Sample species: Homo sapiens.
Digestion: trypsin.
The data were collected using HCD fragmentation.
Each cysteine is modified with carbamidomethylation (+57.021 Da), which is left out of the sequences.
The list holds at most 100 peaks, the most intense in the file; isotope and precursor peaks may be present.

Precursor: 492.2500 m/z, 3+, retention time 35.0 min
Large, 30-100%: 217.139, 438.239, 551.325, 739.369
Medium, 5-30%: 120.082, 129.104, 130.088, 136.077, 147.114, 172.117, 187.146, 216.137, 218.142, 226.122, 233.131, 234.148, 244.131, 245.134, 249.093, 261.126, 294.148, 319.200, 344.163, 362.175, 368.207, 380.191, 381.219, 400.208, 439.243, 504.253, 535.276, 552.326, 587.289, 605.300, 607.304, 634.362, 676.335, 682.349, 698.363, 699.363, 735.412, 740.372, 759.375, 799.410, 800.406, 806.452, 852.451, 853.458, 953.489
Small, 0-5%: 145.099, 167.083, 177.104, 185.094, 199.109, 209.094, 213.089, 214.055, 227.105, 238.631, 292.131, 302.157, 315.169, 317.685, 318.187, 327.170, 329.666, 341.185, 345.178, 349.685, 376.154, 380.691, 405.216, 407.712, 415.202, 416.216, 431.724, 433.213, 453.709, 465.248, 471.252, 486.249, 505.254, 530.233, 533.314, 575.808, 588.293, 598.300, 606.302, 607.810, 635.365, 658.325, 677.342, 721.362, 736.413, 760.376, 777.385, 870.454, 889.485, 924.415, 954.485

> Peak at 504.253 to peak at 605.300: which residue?
The step is 101.047; threonine (T) has residue mass 101.048 and matches it.

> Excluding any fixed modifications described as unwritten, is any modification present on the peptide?
Yes, the following: oxidation on M8.

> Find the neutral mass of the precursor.
1473.728 Da, i.e. (m/z − 1.00728) × 3.

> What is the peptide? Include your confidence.
1. KDPYTATM(ox)IGFSK, probability 99%

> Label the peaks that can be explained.
imm(F) (120.08); y1-H2O+ (129.10); y1-NH3+ (130.09); imm(Y) (136.08); y1+ (147.11); int(DP-CO) (185.09); int(DP) (213.09); a2+ (216.14); b2-H2O+ (226.12); b2-NH3+ (227.11); int(PY-CO) (233.13); y2+ (234.15); b2+ (244.13); int(TM(ox)) (249.09); int(PY) (261.13); int(GFS) (292.13); b5-H2O++ (294.15); y6-CH4SO++ (317.69); int(IGF) (318.19); b6-H2O++ (329.67); b3+ (341.19); int(PYT-H2O) (344.16); y6++ (349.69); int(PYT) (362.18); y7-CH4SO++ (368.21); int(DPY) (376.15); b7-H2O++ (380.19); b7-H2O++ iso1 (380.69); y3+ (381.22); y7++ (400.21); int(IGFS) (405.22); int(PYTA) (433.21); y4+ (438.24); y4+ iso1 (439.24); b8-H2O++ (453.71); y9++ (486.25); b4+ (504.25); b4+ iso1 (505.25); y5-H2O+ (533.31); y5+ (551.33); y5+ iso1 (552.33); b5-H2O+ (587.29); b5-H2O+ iso1 (588.29); b5+ (605.30); b5+ iso1 (606.30); y11-H2O++ (607.30); y11-H2O++ iso1 (607.81); y6-CH4SO+ (634.36); y6-CH4SO+ iso1 (635.37); b6-H2O+ (658.33); b6+ (676.34); b6+ iso1 (677.34); y6+ (698.36); y6+ iso1 (699.36); y7-CH4SO+ (735.41); y7-CH4SO+ iso1 (736.41); b7-H2O+ (759.38); b7-H2O+ iso1 (760.38); b7+ (777.39); y7+ (799.41); y8-CH4SO+ (806.45); y8+ (870.45); b8+ (924.42); y9-H2O+ (953.49); y9-H2O+ iso1 (954.49)

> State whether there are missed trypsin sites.
Cleavage was missed after K1, for a total of 1.

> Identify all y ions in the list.
y1, y2, y3, y4, y5, y6, y7, y8 and y9.

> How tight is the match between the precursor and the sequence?
With a calculated m/z of 492.2464, the error comes to +7.3 ppm.